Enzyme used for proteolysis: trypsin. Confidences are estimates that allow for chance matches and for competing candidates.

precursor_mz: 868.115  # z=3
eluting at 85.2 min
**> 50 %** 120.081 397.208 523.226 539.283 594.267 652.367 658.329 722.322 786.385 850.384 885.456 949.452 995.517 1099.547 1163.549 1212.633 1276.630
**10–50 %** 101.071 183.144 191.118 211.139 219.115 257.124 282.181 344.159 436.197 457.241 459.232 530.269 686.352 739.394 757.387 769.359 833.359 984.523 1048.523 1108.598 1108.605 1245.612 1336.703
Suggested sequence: AFPLADAALSQQILDVVQQASNM(ox)R
Match confidence: 99%
Not ruled out: none found
Calculated monoisotopic mass: 2601.3221 Da
Matched intensity: 80%
Bond coverage: 12 of 23
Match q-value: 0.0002
Order taken from the database: A1-F2, P3-A7, L9-I13, N22-R24
Marked peaks: immonium Q 101.07 | immonium F 120.08 | a2 191.12 | b2 219.12 | int QQ 257.12 | int PLA 282.18 | int SQQ 344.16 | int PLAD 397.21 | y3 436.20 | int LSQQ 457.24 | y4-CH4SO 459.23 | y4 523.23 | y5-CH4SO 530.27 | int PLADAA 539.28 | y5 594.27 | y6-CH4SO 658.33 | b7 686.35 | y6 722.32 | b8 757.39 | y7-CH4SO 786.39 | y7-NH3 833.36 | y7 850.38 | y8-CH4SO 885.46 | y8 949.45 | y9-CH4SO 984.52 | y9 1048.52 | y10-CH4SO 1099.55 | y10 1163.55 | y11-CH4SO 1212.63 | y11 1276.63